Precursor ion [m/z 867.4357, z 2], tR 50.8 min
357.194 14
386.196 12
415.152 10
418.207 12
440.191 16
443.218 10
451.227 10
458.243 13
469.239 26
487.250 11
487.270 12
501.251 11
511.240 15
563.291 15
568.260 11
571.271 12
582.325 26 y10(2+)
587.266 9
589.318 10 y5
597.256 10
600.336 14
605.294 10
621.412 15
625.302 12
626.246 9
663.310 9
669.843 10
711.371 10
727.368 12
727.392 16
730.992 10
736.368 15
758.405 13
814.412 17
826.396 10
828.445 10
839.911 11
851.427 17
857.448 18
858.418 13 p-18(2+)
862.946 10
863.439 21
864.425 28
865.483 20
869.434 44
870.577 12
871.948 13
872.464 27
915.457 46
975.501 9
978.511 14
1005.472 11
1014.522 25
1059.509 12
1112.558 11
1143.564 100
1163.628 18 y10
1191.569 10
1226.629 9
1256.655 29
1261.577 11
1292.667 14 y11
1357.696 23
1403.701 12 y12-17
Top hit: AGANQEALNYLDIVDK
Match confidence: 90%
PTMs: none | Theoretical neutral mass: 1732.8632 Da | Mass error: -3.6 ppm | Bond coverage: 3 of 15 | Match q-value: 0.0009 | Observed mass: 1732.857 Da | Order taken from the database: A1-Q5, A7-L11, D12-K16

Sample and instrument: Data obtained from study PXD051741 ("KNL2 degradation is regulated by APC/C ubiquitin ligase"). This one is from Arabidopsis thaliana. Recorded for this sample: extract: IgG bead affinity purification, in-gel tryptic digest. The proteins had been digested by trypsin. Instrument used: maXis.